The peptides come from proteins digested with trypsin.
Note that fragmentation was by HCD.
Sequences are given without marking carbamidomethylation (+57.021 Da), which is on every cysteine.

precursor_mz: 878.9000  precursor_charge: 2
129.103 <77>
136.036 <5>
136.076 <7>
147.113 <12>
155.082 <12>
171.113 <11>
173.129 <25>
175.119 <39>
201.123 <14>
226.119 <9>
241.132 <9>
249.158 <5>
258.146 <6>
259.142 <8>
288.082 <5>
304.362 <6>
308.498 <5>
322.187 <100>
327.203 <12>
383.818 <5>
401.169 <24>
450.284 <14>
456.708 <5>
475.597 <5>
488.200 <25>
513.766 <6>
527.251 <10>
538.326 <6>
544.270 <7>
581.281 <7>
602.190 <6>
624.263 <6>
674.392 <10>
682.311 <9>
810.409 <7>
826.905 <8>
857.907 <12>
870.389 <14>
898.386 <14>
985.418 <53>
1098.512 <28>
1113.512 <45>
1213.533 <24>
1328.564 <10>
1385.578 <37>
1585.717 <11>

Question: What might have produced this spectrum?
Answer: (carb)-KSLGDDISSETSGDFR 99%

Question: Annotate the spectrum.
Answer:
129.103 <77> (?)
136.036 <5> (?)
136.076 <7> (?)
147.113 <12> (?)
155.082 <12> (?)
171.113 <11> (int LG)
173.129 <25> (int SL-CO)
175.119 <39> (y1)
201.123 <14> (int SL)
226.119 <9> (?)
241.132 <9> (b2-H2O)
249.158 <5> (?)
258.146 <6> (int SLG)
259.142 <8> (b2)
288.082 <5> (int GDD)
304.362 <6> (?)
308.498 <5> (?)
322.187 <100> (y2)
327.203 <12> (?)
383.818 <5> (?)
401.169 <24> (int LGDD)
450.284 <14> (?)
456.708 <5> (?)
475.597 <5> (?)
488.200 <25> (?)
513.766 <6> (?)
527.251 <10> (b5-NH3)
538.326 <6> (?)
544.270 <7> (b5)
581.281 <7> (?)
602.190 <6> (?)
624.263 <6> (?)
674.392 <10> (?)
682.311 <9> (y6)
810.409 <7> (?)
826.905 <8> (?)
857.907 <12> (?)
870.389 <14> (prec-NH3(2+))
898.386 <14> (y8)
985.418 <53> (y9)
1098.512 <28> (y10)
1113.512 <45> (?)
1213.533 <24> (y11)
1328.564 <10> (y12)
1385.578 <37> (y13)
1585.717 <11> (y15)

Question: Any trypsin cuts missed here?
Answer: 1 skipped, after K1.